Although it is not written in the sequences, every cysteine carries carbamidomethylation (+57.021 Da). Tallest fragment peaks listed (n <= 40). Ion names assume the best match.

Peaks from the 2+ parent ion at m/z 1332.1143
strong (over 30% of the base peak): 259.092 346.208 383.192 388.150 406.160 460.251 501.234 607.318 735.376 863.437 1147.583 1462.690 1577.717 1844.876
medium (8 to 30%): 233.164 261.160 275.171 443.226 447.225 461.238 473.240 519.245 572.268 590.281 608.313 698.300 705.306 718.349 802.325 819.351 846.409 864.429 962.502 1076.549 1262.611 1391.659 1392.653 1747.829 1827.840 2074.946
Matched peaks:
233.16 FL-CO internal
259.09 b2
261.16 FL internal
275.17 y2
346.21 y3
383.19 PGID internal
388.15 b3-H2O
406.16 b3
443.23 y4-NH3
447.23 FLAD internal
460.25 y4
461.24 EFLA internal
501.23 b4-H2O
519.25 b4
572.27 b5-H2O
590.28 b5
607.32 y5
705.31 b6
718.35 y6-NH3
735.38 y6
802.33 b7-NH3
819.35 b7
846.41 y7-NH3
863.44 y7
962.50 y8
1076.55 y9
1147.58 y10
1262.61 y11
1391.66 y12
1392.65 y12 13C
1462.69 y13
1577.72 y14
1747.83 y16
1827.84 y17-NH3
1844.88 y17
Candidate: EEFLADNPGIDAEDANVQQFNAQK, 0.99
Formula: C114H171N31O43
Monoisotopic mass: 2662.2147 Da
Organism: Escherichia coli
Order taken from the database: G9-I10, Q23-K24

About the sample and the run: Organism of origin: Escherichia coli. Sample conditions: run type: fraction series; material: cells; pool: peptides of all growth temperatures (37°C and 42°C); extract: high pH reversed-phase peptide fraction. Enzymatic digestion was performed using trypsin. The measurements were made on Q Exactive.